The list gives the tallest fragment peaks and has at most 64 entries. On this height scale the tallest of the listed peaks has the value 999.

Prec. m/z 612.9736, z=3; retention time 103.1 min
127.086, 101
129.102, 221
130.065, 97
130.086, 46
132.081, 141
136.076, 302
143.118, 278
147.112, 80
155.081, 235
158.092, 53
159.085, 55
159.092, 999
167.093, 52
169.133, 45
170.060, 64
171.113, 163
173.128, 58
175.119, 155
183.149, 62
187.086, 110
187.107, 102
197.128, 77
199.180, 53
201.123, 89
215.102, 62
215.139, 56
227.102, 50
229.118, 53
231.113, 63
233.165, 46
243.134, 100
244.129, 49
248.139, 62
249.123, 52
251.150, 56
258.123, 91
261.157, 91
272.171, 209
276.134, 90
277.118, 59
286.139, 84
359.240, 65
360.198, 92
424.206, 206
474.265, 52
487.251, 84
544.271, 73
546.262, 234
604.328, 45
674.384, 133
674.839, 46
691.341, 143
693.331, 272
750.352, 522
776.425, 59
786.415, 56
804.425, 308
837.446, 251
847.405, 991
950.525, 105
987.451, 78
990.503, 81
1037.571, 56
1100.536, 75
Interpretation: KDATGAFLWPGFGENAR, probability 99%
Elemental formula: C84H121N23O24 | Calculated mass: 1835.8955 Da | Matched intensity: 55% | Stretches of unproven order: K1-D2, A3-A6, N15-A16
Interpreted peaks: int(PG-CO) (127.086), int(PG) (155.081), y1-NH3 (158.092), immonium W (159.092), y1 (175.119), b2-NH3 (227.102), int(FL-CO) (233.165), b2 (244.129), int(FL) (261.157), int(GAF) (276.134), y3 (360.198), y8^2 (424.206), b6 (544.271), y5 (546.262), b13^2 (674.839), b7 (691.341), y6 (693.331), y7 (750.352), a8 (776.425), b8-H2O (786.415), b8 (804.425), y8 (847.405), b9 (990.503)

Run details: Sample from Dicentrarchus labrax. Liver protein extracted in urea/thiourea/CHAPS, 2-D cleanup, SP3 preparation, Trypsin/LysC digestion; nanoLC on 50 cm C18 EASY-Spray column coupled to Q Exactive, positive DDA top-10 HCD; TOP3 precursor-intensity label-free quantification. Enzymatic digestion was performed using trypsin. The instrument was Q Exactive.